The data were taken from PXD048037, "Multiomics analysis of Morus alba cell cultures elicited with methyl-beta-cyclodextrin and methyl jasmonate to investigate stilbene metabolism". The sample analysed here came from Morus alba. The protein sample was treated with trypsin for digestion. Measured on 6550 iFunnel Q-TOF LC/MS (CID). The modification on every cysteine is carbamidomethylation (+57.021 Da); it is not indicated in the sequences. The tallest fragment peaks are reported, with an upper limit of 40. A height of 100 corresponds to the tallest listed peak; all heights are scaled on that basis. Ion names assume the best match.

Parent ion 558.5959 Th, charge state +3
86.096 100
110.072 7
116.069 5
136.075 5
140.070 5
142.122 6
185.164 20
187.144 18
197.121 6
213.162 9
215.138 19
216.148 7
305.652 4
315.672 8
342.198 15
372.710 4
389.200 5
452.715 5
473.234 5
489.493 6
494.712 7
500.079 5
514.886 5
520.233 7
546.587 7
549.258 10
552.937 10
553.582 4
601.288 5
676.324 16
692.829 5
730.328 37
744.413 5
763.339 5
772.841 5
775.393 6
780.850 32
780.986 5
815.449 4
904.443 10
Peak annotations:
473.234	y3 +YYK
305.652	y4^2 +H
730.328	y11^2
780.850	y12^2 +T
215.138	b2 +IT
520.233	y8-NH3^2
601.288	b5-NH3
187.144	a2
86.096	imm L/I
110.072	imm H
136.075	imm Y
Possible identities:
- ITSCRPSDFHYYK (90%)
Modifications: only the fixed ones
Calculated mass: 1672.7668 Da
Backbone bonds with an ion: 4 of 12
Neutral mass: 1672.766 Da
Stretches of unproven order: S3-F9, Y11-K13